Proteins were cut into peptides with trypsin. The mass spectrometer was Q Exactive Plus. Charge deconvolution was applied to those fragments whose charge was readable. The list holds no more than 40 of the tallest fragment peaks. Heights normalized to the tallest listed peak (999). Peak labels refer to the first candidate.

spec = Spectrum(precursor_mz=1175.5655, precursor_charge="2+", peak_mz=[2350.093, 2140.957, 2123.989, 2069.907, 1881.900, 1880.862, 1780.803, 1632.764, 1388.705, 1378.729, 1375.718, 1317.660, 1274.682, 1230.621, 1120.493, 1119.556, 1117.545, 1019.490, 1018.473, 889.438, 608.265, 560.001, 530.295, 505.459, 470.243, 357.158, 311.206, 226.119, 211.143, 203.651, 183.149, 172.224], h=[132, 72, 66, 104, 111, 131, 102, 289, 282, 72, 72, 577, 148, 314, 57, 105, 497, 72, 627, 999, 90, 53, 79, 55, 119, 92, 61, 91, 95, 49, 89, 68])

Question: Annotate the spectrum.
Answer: 183.149 a2; 211.143 b2; 226.119 PAG internal; 357.158 PAGM internal; 470.243 b5; 608.265 y4; 889.438 y7; 1018.473 y8; 1117.545 y9; 1120.493 b11; 1230.621 y10; 1317.660 y11; 1388.705 y12; 1632.764 y14; 1880.862 y16

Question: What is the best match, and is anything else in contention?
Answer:
  LPAGMTFDEASLVEPLAC(cam)C(cam)IR, probability 0.99

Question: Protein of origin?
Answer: Putative NAD-dependent alcohol dehydrogenase (NVIE_008530, A0A060HHN2), residues 134 to 154.

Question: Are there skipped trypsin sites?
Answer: None were missed.